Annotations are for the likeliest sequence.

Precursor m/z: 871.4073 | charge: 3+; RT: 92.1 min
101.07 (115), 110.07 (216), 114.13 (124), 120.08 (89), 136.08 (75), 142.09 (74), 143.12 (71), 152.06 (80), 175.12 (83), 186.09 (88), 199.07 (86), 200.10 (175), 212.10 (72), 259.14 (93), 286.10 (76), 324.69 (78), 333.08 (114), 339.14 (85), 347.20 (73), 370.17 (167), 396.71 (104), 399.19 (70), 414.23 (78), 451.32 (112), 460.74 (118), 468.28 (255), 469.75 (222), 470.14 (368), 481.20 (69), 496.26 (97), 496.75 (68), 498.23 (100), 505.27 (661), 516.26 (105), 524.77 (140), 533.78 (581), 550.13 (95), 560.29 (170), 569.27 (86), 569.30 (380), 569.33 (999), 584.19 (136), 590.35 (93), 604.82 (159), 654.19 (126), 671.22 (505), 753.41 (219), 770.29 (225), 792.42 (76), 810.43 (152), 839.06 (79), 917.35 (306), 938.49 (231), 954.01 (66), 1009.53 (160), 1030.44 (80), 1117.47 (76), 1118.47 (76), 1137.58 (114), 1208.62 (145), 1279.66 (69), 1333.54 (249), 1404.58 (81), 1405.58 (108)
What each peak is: 333.08 (y2) | 470.14 (y3) | 584.19 (y4) | 671.22 (y5) | 770.29 (y6) | 917.35 (y7) | 1030.44 (y8) | 1117.47 (y9) | 1333.54 (y11) | 1404.58 (y12) | 468.28 (b1) | 569.33 (b2) | 753.41 (b4) | 810.43 (b5) | 938.49 (b6) | 1009.53 (b7) | 1137.58 (b9) | 1208.62 (b10) | 1279.66 (b11) | 654.19 (y5-17) | 792.42 (b5-18) | 186.09 (internal GQ) | 200.10 (internal QA) | 339.14 (internal SNH) | 370.17 (internal PSGQ) | 498.23 (internal PSGQAG) | 101.07 (imm Q) | 110.07 (imm H) | 120.08 (imm F) | 136.08 (imm Y) | 1118.47 (y9 M+1) | 1405.58 (y12 M+1)
Putative peptide: (+304.21)-YTPSGQAGAAASESLFVSNHAY(+79.97) (0.99)
PTMs: a TMTpro tag on the N-terminus and phosphorylation on Y22
Formula: C106[13C]7H168N27[15N]2O40P
Calculated mass: 2611.1917 Da
Error: +3.2 ppm
Matched intensity: 57%
Bonds covered: 17 of 21
Species: Homo sapiens
Precursor neutral mass: 2611.200 Da

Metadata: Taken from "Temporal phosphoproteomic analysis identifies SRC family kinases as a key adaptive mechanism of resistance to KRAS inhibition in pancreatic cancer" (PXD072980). Organism(s): Homo sapiens. Sample details: material: pancreatic cancer cells. Protein digestion was performed with trypsin. Acquired on Orbitrap Exploris 480 with HCD.